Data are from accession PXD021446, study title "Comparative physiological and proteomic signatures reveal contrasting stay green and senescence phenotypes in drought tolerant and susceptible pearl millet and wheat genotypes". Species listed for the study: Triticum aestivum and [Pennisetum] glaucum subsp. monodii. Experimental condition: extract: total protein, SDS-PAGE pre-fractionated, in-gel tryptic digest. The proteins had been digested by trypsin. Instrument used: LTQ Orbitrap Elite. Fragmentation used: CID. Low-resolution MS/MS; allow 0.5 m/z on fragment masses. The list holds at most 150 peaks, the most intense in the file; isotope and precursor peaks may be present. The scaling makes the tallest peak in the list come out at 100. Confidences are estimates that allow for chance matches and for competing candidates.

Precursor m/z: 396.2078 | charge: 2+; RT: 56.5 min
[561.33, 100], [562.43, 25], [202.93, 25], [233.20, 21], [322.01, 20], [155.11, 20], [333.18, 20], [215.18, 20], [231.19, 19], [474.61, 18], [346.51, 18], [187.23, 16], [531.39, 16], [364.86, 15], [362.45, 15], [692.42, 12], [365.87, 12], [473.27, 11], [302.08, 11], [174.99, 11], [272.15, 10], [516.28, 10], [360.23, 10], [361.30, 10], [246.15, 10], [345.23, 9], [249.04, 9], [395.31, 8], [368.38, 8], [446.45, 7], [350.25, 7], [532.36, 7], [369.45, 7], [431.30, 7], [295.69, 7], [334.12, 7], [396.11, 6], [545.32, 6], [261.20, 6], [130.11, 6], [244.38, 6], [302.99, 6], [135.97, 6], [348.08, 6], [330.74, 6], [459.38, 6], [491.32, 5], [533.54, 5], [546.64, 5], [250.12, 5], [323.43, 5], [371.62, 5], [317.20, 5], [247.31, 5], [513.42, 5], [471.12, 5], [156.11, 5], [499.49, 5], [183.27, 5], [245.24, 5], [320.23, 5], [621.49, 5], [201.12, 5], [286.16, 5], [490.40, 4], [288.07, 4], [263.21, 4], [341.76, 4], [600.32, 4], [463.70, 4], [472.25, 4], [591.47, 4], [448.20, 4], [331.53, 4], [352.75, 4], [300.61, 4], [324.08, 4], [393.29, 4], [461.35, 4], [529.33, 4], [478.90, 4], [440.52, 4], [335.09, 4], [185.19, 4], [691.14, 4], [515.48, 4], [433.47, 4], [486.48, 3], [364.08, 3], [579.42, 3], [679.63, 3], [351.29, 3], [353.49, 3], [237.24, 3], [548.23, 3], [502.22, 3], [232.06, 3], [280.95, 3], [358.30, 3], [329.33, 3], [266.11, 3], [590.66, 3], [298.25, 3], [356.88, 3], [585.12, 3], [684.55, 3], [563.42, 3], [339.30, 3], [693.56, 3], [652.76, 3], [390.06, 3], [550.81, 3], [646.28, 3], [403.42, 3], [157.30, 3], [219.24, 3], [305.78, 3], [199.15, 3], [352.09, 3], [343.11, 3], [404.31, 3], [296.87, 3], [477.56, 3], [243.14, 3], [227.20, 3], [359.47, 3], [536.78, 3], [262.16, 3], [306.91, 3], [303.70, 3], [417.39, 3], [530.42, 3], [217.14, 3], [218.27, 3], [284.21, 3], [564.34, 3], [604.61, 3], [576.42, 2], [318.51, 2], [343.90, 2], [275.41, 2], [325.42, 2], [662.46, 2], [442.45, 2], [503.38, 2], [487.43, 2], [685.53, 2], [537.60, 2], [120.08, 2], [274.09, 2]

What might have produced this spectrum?
VMDLSAR (almost certain)

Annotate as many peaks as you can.
ion	m/z
y1	174.99
b2	231.19
y2	246.15
y3	333.18
y5	561.33
y5+i	562.43
y6	692.42
y6+i	693.56

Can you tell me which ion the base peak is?
At m/z 561.33 the ion is y5, which denotes the last 5 residues (DLSAR), charge 1+.

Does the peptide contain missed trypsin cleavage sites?
No site was missed.

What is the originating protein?
Glycosyltransferase (CFC21_021309, A0A9R1EA45, Triticum aestivum), residues 446 to 452.